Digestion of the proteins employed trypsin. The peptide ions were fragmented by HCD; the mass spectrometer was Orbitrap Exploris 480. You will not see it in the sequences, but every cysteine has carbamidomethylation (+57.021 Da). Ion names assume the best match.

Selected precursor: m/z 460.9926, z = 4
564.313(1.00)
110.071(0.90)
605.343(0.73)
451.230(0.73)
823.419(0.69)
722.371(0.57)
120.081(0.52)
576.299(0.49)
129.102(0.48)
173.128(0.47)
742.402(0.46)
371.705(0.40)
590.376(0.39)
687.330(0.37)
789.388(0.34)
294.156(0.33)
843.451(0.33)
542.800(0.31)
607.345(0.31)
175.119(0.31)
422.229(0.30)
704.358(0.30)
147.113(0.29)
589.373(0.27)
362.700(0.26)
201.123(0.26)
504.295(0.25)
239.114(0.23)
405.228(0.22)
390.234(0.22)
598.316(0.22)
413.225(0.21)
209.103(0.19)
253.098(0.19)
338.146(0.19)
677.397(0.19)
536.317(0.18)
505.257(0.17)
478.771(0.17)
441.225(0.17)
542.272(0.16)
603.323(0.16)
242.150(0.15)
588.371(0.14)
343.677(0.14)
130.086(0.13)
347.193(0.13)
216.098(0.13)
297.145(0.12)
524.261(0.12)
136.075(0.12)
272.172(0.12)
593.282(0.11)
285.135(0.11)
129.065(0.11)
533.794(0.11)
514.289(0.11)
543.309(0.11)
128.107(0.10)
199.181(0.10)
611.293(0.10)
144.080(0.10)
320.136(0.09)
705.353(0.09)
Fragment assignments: 175.119 [y1 +R], 405.228 [y3 +VM], 504.295 [y4 +V], 605.343 [y5 +T], 742.402 [y6 +H], 371.705 [y6(2+)], 843.451 [y7 +T], 422.229 [y7(2+)], 478.771 [y8(2+) +L], 514.289 [y9(2+) +A], 542.800 [y10(2+) +G], 294.156 [b3 +GVH], 441.225 [b4 +F], 542.272 [b5 +T], 362.700 [y6-H2O(2+)], 413.225 [y7-H2O(2+)], 533.794 [y10-H2O(2+)], 598.316 [y11-NH3(2+)], 524.261 [b5-H2O], 611.293 [b6-H2O], 129.102 [a2], 129.065 [int GA], 173.128 [int TV-CO], 201.123 [int TV], 216.098 [int SQ], 239.114 [int TH], 242.150 [int GAL], 285.135 [int HF], 110.071 [immonium H], 120.081 [immonium F]
Possible peptides:
1. GVHFTSQGALTHTVVMR, confident
Modifications: none; Monoisotopic mass: 1839.9414 Da; Precursor error: -0.1 ppm; Bond coverage: 12 of 16; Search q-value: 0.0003; Precursor neutral mass: 1839.941 Da; Residues whose order the peaks leave open: G1-H3, S6-Q7, V15-M16
Likely also present: HAELLLQADGSVK (3+), giving 147.113 [y1], 209.103 [b2], 338.146 [b3], 390.234 [y4], 451.230 [b4], 564.313 [b5], 576.299 [y6], 677.397 [b6], 704.358 [y7]